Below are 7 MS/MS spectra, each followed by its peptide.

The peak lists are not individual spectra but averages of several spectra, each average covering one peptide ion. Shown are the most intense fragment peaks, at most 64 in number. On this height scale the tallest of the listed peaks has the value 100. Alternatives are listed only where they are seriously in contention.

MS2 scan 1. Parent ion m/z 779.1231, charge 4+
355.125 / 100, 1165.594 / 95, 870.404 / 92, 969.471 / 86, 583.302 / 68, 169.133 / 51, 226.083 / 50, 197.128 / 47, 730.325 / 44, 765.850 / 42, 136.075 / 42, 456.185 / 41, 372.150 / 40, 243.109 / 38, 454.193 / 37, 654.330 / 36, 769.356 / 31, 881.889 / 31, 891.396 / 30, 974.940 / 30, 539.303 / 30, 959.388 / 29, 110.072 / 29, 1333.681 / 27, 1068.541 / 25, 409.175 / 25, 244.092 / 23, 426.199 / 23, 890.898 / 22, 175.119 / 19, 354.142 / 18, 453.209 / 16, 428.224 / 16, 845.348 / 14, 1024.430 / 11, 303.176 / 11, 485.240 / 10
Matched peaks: Imm-H 110.072; Imm-Y 136.075; internal-PV-CO 169.133; y1+ 175.119; internal-PV 197.128; y2+ 303.176; b4+ 428.224; y8++ 485.240; y4+ 539.303; y10++ 583.302; y5+ 654.330; b15++ 730.325; b16++ 765.850; y6+ 769.356; y7+ 870.404; b18-H2O++ 881.889; b18++ 890.898; b18++ M+1 891.396; y8+ 969.471; b20++ 974.940; y9+ 1068.541; y10+ 1165.594; y12+ 1333.681
Likeliest peptide: RVGDKDTGPNTGGM[+15.9949]GAYSPAPVVTDDVHQR
Est. probability: 90%
Elemental formula: C129H205N41O47S | Backbone bonds with an ion: 13 of 29 | Organism: Escherichia coli

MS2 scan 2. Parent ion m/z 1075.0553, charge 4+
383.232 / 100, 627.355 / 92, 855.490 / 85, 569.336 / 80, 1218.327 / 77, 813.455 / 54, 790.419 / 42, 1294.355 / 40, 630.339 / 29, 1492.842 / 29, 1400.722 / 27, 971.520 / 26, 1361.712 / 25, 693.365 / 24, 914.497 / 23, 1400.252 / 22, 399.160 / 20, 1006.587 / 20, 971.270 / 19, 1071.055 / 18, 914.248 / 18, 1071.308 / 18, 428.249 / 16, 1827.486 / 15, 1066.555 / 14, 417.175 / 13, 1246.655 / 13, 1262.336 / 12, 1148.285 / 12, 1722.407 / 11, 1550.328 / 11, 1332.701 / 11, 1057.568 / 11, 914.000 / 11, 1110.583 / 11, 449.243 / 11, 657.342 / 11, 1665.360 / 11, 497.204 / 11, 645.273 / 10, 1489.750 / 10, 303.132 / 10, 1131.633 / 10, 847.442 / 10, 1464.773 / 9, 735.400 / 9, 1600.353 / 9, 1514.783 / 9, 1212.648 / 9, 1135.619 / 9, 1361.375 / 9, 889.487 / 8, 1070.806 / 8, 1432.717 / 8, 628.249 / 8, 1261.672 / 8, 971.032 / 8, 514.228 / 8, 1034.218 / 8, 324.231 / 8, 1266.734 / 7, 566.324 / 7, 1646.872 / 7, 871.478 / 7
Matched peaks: b3+ 303.132; internal-PII 324.231; b4-H2O+ 399.160; b4+ 417.175; y7++ 428.249; b5-NH3+ 497.204; b5+ 514.228; y9++ 566.324; b6-NH3+ 628.249; y5+ 630.339; b6+ 645.273; y7+ 855.490; y16-H2O++ 914.000; y16-NH3++ 914.497; y19++ 1057.568; precursor-NH3++++ 1070.806; precursor-NH3++++ M+1 1071.055; precursor-NH3++++ M+2 1071.308; b31+++ 1110.583; y9+ 1131.633; y20++ 1135.619; b32+++ 1148.285; y33+++ 1218.327; y10+ 1246.655; y35+++ 1294.355; y37+++ 1361.375; y11+ 1361.712; y25++ 1400.252; y12+ 1432.717; y13+ 1489.750; y28++ 1550.328; b31++ 1665.360
Likeliest peptide: SQSNPMPIIMVTAKGEEVDRIVGLEIGADDYIPKPFNPR
Est. probability: 90%
Elemental formula: C190H306N50O59S2 | Backbone bonds with an ion: 17 of 38 | Organism: Escherichia coli

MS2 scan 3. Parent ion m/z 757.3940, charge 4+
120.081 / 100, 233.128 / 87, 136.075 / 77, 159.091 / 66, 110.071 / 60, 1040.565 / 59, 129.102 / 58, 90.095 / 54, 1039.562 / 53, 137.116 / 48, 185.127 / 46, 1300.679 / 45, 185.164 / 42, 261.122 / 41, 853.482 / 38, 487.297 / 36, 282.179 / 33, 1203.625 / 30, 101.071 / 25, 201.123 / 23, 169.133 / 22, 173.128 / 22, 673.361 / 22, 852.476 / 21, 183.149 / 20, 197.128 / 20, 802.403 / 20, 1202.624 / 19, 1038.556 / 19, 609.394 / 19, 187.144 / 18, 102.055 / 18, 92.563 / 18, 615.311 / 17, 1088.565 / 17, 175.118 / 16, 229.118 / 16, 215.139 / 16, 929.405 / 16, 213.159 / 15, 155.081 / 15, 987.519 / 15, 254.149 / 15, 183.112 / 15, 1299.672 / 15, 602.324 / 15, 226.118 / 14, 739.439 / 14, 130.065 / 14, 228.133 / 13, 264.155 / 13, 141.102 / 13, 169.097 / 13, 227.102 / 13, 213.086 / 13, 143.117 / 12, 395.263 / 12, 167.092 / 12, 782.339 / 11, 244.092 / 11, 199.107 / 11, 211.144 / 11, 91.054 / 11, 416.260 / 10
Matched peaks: Imm-E 102.055; Imm-H 110.071; Imm-F 120.081; y1+ 175.118; y4+ 416.260; y5+ 487.297; y6+ 602.324; y7+ 673.361; b8+ 782.339; y8+ 802.403; b9+ 929.405; y10+ 987.519; y20-H2O++ 1040.565; y11+ 1088.565
Likeliest peptide: SGGTDNHLFLVDLVDKNLTGKEADAALGR
Est. probability: 90%
Elemental formula: C130H212N38O45 | Backbone bonds with an ion: 10 of 28 | Organism: Escherichia coli

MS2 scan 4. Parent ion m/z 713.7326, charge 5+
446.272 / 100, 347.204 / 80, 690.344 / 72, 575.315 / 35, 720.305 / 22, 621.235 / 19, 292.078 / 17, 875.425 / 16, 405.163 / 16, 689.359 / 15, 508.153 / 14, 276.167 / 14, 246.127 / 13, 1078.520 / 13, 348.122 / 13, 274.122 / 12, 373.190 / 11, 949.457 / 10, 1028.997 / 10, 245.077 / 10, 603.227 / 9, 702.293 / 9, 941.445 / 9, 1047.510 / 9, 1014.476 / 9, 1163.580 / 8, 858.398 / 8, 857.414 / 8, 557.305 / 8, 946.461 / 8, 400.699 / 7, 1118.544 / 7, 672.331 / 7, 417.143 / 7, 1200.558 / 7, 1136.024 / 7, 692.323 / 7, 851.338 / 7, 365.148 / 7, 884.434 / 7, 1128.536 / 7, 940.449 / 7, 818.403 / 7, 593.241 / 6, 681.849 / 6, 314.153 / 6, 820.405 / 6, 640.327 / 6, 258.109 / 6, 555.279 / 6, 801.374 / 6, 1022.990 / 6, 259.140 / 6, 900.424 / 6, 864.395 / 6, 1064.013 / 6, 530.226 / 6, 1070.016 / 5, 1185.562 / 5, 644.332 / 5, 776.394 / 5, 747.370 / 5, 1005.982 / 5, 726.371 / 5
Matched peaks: internal-N[+0.9840]E 245.077; internal-C[+57.0215]L-CO 246.127; internal-EQ 258.109; y2-NH3+ 259.140; internal-C[+57.0215]L 274.122; y2+ 276.167; internal-MC[+57.0215] 292.078; y3+ 347.204; b3+ 348.122; internal-C[+57.0215]LV 373.190; y7-H2O++ 400.699; internal-MC[+57.0215]L 405.163; y4+ 446.272; b4+ 508.153; y5-H2O+ 557.305; y5+ 575.315; a5+ 593.241; b5-H2O+ 603.227; b5+ 621.235; y6-H2O+ 672.331; y6+ 690.344; b6-H2O+ 702.293; b6+ 720.305; y7-NH3+ 801.374; y7+ 818.403; b7+ 851.338; y8-H2O+ 857.414; y8-NH3+ 858.398; y8+ 875.425; y9+ 946.461; y19++ 1028.997; y10+ 1047.510; y20-NH3++ 1070.016; y20++ 1078.520; y11+ 1118.544; y22++ 1163.580
Likeliest peptide: SEMC[+57.0215]LVMEQMGLVVEAHHHEVATAGQN[+0.9840]EVATR
Est. probability: 99%
Elemental formula: C147H238N44O51S4 | Backbone bonds with an ion: 18 of 31 | Organism: Escherichia coli

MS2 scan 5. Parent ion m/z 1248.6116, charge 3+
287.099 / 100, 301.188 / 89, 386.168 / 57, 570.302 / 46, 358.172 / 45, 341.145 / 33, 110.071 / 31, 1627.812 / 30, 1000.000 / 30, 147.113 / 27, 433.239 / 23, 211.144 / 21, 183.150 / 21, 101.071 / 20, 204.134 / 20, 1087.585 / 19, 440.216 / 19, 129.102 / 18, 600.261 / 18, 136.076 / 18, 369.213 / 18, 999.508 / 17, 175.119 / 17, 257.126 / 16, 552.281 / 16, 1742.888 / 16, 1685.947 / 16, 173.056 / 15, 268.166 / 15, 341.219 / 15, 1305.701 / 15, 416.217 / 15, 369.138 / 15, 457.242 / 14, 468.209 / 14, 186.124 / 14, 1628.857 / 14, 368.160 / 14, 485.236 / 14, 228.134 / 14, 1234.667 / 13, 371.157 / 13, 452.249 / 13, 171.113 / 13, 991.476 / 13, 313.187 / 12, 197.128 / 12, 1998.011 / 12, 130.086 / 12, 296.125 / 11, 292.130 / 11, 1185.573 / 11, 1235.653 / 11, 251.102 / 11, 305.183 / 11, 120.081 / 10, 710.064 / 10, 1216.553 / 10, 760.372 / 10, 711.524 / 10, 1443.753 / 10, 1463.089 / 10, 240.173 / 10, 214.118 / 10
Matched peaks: Imm-Q 101.071; Imm-H 110.071; Imm-F 120.081; y1-H2O+ 129.102; y1-NH3+ 130.086; Imm-Y 136.076; y1+ 147.113; internal-GPI 268.166; y3+ 305.183; internal-GEPG 341.145; internal-TGPI 369.213; internal-PGTN[+0.9840] 371.157; y4-NH3+ 416.217; y4+ 433.239; y5-H2O+ 552.281; y5+ 570.302; b9-NH3+ 991.476; y18++ 999.508; y18++ M+1 1000.000; y9+ 1087.585; y21++ 1185.573; y10+ 1234.667; y10+ M+1 1235.653; y11+ 1305.701; y14+ 1627.812; y15+ 1742.888; y18+ 1998.011
Likeliest peptide: SGTRVN[+0.9840]YQTGPIVWGEPGTN[+0.9840]GQHAFYQLIHQGTK
Est. probability: 90%
Elemental formula: C167H247N47O52 | Backbone bonds with an ion: 11 of 33

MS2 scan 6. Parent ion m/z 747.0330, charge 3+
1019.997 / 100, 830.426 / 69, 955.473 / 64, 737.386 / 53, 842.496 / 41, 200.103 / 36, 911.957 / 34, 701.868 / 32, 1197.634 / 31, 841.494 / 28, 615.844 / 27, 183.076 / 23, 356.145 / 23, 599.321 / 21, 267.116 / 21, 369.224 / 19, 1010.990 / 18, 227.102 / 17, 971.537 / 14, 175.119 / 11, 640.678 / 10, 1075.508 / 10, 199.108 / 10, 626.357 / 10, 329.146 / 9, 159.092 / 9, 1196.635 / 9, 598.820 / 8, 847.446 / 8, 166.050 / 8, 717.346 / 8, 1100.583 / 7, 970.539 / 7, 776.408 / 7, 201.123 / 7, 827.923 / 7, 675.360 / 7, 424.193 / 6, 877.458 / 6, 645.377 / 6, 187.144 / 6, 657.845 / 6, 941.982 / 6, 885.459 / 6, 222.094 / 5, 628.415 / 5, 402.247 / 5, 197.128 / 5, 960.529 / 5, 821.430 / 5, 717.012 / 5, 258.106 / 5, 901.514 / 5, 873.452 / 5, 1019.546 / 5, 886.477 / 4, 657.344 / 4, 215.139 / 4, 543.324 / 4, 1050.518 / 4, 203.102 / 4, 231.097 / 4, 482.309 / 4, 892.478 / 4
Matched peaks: y1+ 175.119; y6+ 675.360; y7+ 776.408; y8-NH3+ 830.426; y8+ 847.446; y9+ 960.529
Likeliest peptide: SMPVGFKN[+0.9840]GTDGSLATAINAMR
Est. probability: 90%
Elemental formula: C94H155N27O32S2 | Backbone bonds with an ion: 5 of 21 | Organism: Escherichia coli

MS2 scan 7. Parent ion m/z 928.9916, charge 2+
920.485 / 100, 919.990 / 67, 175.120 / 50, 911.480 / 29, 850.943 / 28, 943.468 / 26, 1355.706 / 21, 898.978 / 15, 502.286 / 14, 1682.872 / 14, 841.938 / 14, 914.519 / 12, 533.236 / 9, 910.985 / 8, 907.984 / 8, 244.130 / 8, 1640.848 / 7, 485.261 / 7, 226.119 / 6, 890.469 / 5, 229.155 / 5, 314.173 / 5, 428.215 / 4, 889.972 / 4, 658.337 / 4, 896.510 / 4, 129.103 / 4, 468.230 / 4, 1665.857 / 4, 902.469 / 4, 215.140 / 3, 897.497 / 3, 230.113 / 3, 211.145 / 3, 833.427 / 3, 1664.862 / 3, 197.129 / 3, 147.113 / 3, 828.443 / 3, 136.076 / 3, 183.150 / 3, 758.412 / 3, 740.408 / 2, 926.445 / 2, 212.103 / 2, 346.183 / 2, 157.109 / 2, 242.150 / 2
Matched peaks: y1-H2O+ 157.109; y1+ 175.120; internal-LQ 242.150; internal-QEAV 428.215; y4-NH3+ 485.261; y4+ 502.286; b5+ 658.337; b7+ 828.443; b15-NH3++ 833.427; b15++ 841.938; y15++ 850.943; y8-H2O+ 896.510; y8-NH3+ 897.497; y8+ 914.519; precursor-H2O++ 919.990; precursor-NH3++ 920.485; b8-NH3+ 926.445; b8+ 943.468; b12+ 1355.706; b15-H2O+ 1664.862; b15-NH3+ 1665.857; b15+ 1682.872
Likeliest peptide: RMLQEAVDALLDNGRR
Est. probability: 90%
Elemental formula: C76H133N27O25S | Backbone bonds with an ion: 6 of 15 | Organism: Escherichia coli

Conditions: Sample organism: Escherichia coli. Spectra were acquired by HCD fragmentation.